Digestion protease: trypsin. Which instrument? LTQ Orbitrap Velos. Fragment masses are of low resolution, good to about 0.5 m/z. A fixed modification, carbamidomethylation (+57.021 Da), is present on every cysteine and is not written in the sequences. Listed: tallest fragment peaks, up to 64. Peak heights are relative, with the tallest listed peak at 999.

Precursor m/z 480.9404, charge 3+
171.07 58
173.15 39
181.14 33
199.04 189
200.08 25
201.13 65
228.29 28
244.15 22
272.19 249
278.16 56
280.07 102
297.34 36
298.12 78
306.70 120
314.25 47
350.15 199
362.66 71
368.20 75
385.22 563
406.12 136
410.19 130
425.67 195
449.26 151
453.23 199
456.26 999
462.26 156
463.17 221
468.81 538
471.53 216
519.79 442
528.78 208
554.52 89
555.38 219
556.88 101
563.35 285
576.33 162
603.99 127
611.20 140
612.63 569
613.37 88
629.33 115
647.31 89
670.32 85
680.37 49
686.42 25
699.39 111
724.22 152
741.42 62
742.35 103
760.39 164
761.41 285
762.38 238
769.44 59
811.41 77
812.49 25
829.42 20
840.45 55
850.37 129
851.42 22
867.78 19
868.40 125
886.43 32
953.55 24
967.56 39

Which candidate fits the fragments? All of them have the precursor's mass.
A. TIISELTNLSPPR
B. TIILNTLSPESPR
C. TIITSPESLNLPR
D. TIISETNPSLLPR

(C)
The b and y ions that match come to 7 for A, 9 for B, 12 for C and 6 for D.

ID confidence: confident, 99%
Annotation:
ion	m/z
y2	272.19
y6^2+	350.15
b7-18^2+	362.66
y3-17	368.20
y3	385.22
b10-18^2+	519.79
b10^2+	528.78
b11-18^2+	576.33
y5	612.63
b6	613.37
y12^2+	670.32
y6	699.39
b7	742.35
b8	829.42